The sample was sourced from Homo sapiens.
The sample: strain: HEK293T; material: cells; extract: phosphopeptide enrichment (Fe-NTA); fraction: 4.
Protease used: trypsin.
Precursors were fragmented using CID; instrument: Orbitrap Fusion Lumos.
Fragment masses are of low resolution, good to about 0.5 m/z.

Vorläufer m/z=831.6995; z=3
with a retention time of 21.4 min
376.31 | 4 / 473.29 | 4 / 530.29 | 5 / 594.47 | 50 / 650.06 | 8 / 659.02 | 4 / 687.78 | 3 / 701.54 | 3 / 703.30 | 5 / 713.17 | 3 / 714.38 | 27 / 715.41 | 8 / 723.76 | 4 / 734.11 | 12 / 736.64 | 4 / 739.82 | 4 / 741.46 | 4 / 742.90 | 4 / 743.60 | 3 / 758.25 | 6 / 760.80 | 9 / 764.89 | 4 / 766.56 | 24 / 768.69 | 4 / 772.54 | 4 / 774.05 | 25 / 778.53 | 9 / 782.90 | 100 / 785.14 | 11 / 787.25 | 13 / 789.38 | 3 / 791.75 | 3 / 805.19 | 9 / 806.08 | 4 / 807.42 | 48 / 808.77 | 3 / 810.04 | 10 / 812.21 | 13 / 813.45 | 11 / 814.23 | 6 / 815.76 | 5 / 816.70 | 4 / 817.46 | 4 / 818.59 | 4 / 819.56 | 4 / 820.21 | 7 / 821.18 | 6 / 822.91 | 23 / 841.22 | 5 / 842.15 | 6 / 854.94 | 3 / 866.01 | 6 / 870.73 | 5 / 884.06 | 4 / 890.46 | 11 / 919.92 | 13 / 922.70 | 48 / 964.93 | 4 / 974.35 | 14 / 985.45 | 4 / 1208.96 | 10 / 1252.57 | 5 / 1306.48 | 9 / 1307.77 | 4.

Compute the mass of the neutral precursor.
2492.077 Da [(m/z − 1.00728) × 3].

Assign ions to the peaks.
376.31	y1
530.29	y3
594.47	y10++ or y15+++
650.06	y11-H2O++
659.02	y11++
713.17	b6
714.38	y5
715.41	y5 13C
774.05	y20+++
807.42	y14++
841.22	b16-H3PO4++
842.15	y15-H3PO4++
854.94	b15++
870.73	y16-H3PO4++
890.46	b16++
919.92	y16++
922.70	y7
985.45	y18-H3PO4++
1306.48	b11

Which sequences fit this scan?
(+42.01)-MDHTEGS(+79.97)PAEEPPAHAPSPGK(+229.16)
Probability correct: 0.98

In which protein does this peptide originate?
Recombining binding protein suppressor of hairless (RBPJ, Q06330), residues 1 to 21.

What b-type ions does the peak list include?
b6, b11, b15 and b16.

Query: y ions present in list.
y1, y3, y5, y7, y11, y14, y16 and y20.

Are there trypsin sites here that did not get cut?
None were missed.